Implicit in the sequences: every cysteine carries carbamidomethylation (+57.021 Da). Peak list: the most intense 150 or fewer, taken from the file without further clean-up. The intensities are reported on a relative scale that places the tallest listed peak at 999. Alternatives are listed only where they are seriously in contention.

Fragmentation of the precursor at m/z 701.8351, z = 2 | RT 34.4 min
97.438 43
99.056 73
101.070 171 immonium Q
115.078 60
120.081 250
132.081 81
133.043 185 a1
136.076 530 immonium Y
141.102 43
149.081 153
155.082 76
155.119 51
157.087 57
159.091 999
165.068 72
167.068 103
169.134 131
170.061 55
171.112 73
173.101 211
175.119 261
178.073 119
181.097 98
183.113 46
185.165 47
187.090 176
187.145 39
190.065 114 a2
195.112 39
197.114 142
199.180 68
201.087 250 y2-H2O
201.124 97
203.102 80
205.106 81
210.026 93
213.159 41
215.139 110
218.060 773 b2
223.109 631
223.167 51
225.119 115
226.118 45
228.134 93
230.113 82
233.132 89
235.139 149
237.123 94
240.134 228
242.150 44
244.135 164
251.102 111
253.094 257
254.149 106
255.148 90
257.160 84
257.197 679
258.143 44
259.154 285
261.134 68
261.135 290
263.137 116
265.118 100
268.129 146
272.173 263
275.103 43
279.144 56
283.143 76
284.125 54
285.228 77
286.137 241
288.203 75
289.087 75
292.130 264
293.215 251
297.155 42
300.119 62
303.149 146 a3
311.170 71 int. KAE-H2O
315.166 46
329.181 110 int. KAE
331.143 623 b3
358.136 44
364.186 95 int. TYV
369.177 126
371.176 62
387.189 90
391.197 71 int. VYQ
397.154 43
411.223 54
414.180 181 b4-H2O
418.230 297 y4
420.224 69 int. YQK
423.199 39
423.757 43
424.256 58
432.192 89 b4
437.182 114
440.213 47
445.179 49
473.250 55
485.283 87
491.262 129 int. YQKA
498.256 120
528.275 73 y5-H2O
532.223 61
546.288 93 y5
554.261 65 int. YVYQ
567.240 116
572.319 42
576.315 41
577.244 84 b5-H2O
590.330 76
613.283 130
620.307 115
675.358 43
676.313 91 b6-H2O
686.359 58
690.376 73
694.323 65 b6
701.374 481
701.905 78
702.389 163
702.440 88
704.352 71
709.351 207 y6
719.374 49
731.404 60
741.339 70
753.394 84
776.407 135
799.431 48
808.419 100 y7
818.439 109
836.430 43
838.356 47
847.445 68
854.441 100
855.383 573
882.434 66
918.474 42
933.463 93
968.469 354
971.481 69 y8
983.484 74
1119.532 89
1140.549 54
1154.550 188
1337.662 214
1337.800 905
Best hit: CGLTYVYQKAEA
Match confidence: 99%
Mods: only the fixed ones | Error: -3.0 ppm | Matched intensity: 23% | Order not shown by the fragments: C1-G2, K9-A12

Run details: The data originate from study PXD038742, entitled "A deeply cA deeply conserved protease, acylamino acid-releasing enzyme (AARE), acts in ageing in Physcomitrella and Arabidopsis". The digestion used trypsin. The mass spectrometer used for acquisition was Q Exactive.